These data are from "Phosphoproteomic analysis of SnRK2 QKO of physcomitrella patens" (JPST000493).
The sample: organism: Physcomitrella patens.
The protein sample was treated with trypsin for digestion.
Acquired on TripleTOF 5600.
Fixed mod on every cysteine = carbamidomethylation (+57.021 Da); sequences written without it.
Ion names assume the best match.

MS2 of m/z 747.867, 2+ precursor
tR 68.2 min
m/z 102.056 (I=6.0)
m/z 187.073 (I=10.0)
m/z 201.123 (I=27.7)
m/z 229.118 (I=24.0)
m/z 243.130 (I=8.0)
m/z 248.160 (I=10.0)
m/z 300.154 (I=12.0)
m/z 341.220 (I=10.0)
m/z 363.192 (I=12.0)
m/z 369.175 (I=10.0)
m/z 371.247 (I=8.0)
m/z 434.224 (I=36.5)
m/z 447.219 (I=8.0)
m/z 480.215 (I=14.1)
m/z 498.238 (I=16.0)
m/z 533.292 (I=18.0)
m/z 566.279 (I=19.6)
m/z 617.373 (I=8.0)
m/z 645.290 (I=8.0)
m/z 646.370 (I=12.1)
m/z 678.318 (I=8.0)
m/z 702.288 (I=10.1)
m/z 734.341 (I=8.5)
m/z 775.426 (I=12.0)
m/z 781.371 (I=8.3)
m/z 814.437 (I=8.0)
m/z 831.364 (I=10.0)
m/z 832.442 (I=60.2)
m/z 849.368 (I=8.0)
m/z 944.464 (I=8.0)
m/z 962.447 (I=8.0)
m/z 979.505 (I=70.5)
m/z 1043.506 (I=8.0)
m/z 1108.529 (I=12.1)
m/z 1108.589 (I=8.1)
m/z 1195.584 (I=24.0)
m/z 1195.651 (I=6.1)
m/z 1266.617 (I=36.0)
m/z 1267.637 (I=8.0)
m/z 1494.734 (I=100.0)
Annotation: 1494.734 parent | 979.505 y9 | 832.442 y8 | 434.224 y4 | 1266.617 y12 | 201.123 a2 | 1195.584 y11 | 229.118 b2 | 533.292 y5 | 646.370 y6 | 300.154 b3 | 363.192 y3 | 775.426 y7 | 248.160 y2 | 369.175 b4-18 | 1043.506 b10-18 | 645.290 b6-18 | 814.437 y8-18 | 849.368 b8 | 962.447 b9 | 102.056 a1
Ranking:
1. EVASEFGELVADTK | secure
Explained intensity: 73%
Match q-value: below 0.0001
Observed mass: 1493.719 Da
Residues whose order the peaks leave open: E1-V2, S4-E5, T13-K14